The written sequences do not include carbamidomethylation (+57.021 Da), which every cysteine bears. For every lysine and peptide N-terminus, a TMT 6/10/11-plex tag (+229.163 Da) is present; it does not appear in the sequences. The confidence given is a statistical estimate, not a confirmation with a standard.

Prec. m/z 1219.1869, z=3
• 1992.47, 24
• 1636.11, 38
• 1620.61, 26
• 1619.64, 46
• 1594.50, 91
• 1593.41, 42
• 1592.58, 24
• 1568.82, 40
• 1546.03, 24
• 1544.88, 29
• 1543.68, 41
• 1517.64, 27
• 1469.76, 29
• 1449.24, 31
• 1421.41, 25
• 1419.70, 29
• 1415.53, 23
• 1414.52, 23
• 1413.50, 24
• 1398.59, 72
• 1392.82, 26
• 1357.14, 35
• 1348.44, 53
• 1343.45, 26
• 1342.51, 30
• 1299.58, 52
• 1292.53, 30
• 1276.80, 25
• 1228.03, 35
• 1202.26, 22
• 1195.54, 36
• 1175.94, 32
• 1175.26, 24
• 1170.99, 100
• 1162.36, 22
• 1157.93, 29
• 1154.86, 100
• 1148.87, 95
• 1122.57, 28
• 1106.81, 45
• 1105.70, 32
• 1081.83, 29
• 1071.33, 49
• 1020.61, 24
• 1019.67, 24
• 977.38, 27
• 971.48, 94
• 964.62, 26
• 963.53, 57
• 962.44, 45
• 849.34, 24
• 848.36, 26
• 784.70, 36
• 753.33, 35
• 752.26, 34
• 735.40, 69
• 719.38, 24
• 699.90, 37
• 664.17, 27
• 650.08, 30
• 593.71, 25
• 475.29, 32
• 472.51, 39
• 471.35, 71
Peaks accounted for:
b2: 471.35
y6-18: 664.17
b5: 752.26
b7: 962.44
y9-98: 971.48
b8: 1019.67
b20^2+: 1157.93
y12: 1342.51
y12 isotope: 1343.45
y13: 1413.50
y13 isotope: 1414.52
y30^2+ or b29-18^2+: 1593.41
Assignment: LQPPSPLGPEGSVEES[Phospho]EAEASGEEEEGDGT[Phospho]PR [25%] / LQPPSPLGPEGS[Phospho]VEESEAEASGEEEEGDGT[Phospho]PR [25%] / LQPPSPLGPEGSVEES[Phospho]EAEAS[Phospho]GEEEEGDGTPR [10%] / LQPPSPLGPEGS[Phospho]VEESEAEAS[Phospho]GEEEEGDGTPR [10%] / other [30%]
The site of the modification is ambiguous.
Measured neutral mass: 3654.539 Da

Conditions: Source species: Homo sapiens. Sample conditions: strain: HEK293T; material: cells; extract: phosphopeptide enrichment (Fe-NTA); fraction: 4. Protease for the digest: trypsin. MS instrument: Orbitrap Fusion Lumos | fragmentation: CID. Fragment masses are of low resolution, good to about 0.5 m/z.